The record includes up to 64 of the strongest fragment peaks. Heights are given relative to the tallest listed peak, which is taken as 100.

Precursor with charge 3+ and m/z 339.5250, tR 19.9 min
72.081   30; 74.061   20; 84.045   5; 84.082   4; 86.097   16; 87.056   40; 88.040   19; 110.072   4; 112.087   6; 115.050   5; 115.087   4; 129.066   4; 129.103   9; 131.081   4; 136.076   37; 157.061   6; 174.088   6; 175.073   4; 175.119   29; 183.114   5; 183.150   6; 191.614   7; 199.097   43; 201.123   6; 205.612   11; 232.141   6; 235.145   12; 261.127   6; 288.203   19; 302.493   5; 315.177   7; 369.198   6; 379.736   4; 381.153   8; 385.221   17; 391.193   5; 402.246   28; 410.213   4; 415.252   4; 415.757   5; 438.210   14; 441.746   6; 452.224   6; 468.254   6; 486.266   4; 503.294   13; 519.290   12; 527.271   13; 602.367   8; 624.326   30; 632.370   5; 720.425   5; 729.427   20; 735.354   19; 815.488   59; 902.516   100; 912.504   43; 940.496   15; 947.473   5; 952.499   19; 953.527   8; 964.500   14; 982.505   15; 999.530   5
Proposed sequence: NSGRVTNLR
Reliability: confident, 99%
Competing matches: -
Molecular formula: C40H73N17O14
Calculated mass: 1015.5523 Da
Precursor error: +0.9 ppm
Backbone bonds with an ion: 8 of 8
From protein: Probable ATP-dependent RNA helicase DDX46 (DDX46, Q7L014)
Position in protein: 513-521
Stretches of unproven order: none
Matched peaks:
72.081   30 (imm V); 74.061   20 (imm T); 84.045   5 (?); 84.082   4 (?); 86.097   16 (imm L/I); 87.056   40 (a(1)); 88.040   19 (?); 110.072   4 (?); 112.087   6 (imm R-NH3); 115.050   5 (?); 115.087   4 (?); 129.066   4 (?); 129.103   9 (?); 131.081   4 (?); 136.076   37 (?); 157.061   6 (?); 174.088   6 (a(2)); 175.073   4 (?); 175.119   29 (y(1)); 183.114   5 (int VT-H2O); 183.150   6 (?); 191.614   7 (?); 199.097   43 (?); 201.123   6 (int VT); 205.612   11 (?); 232.141   6 (?); 235.145   12 (?); 261.127   6 (?); 288.203   19 (y(2)); 302.493   5 (?); 315.177   7 (?); 369.198   6 (?); 379.736   4 (y(6)^2+); 381.153   8 (?); 385.221   17 (y(3)-NH3); 391.193   5 (?); 402.246   28 (y(3)); 410.213   4 (?); 415.252   4 (?); 415.757   5 (?); 438.210   14 (?); 441.746   6 (?); 452.224   6 (?); 468.254   6 (?); 486.266   4 (y(4)-NH3); 503.294   13 (y(4)); 519.290   12 (?); 527.271   13 (?); 602.367   8 (y(5)); 624.326   30 (?); 632.370   5 (?); 720.425   5 (?); 729.427   20 (?); 735.354   19 (?); 815.488   59 (y(7)); 902.516   100 (y(8)); 912.504   43 (?); 940.496   15 (?); 947.473   5 (?); 952.499   19 (?); 953.527   8 (?); 964.500   14 (?); 982.505   15 (?); 999.530   5 (?)

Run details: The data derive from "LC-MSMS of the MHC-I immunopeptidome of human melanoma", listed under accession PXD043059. Organism: Homo sapiens. Recorded for this sample: extract: MHC class I immunoprecipitated peptides. Digestion: none; peptides measured without protease treatment. Spectra were acquired on orbitrap.